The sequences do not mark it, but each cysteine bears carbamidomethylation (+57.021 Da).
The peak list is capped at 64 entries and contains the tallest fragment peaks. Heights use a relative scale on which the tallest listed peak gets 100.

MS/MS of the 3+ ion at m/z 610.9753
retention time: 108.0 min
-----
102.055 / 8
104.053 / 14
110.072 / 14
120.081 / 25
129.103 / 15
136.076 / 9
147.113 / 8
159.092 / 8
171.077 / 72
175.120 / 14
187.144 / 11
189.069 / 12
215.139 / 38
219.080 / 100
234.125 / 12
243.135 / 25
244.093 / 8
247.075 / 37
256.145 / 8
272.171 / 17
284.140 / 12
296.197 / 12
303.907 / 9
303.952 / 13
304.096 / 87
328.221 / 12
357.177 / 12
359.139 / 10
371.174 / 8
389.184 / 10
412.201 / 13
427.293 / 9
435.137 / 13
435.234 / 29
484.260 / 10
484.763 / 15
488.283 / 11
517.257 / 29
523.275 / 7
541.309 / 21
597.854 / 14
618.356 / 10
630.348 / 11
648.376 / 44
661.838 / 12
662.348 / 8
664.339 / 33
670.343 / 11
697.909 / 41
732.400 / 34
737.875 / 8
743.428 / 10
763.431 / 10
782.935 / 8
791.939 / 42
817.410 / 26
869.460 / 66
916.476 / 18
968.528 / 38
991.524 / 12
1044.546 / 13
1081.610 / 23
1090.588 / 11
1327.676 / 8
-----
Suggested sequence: IENFPWQVFFNHPR
Match probability: 99%
Elemental formula: C89H119N23O20 | Theoretical neutral mass: 1829.9002 Da | Matched intensity: 23% | Cleavages seen: 10 of 13 | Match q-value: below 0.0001 | Source protein: Complement C1s-1 subcomponent (C1s1, Q8CG14) | Protein positions: 446-459 | Observed mass: 1829.904 Da | Order taken from the database: I1-E2, P5-W6, N11-H12
Marked peaks:
102.06  imm(E)
110.07  imm(H)
120.08  imm(F)
159.09  imm(W)
175.12  y1+
215.14  a2+
243.14  b2+
272.17  y2+
357.18  b3+
412.20  int PWQ
523.28  y4+
664.34  y10++
670.34  y5+
737.88  y11++
817.41  y6+
916.48  y7+
1044.55  y8+
1327.68  y10+
Probably mixed in: DMGMVTILVHNTASALR [z=3] - b2+ 247.08, b3+ 304.10, b4+ 435.14, y6+ 618.36, y7+ 732.40, y8+ 869.46, y9+ 968.53, y10+ 1081.61

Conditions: Origin (species): Mus musculus. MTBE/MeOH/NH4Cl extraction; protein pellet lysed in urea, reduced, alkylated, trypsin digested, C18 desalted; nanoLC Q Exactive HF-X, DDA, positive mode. The sample: genotype: wild type; health: healthy. The protease here was trypsin. Instrument: Q Exactive HF-X, HCD.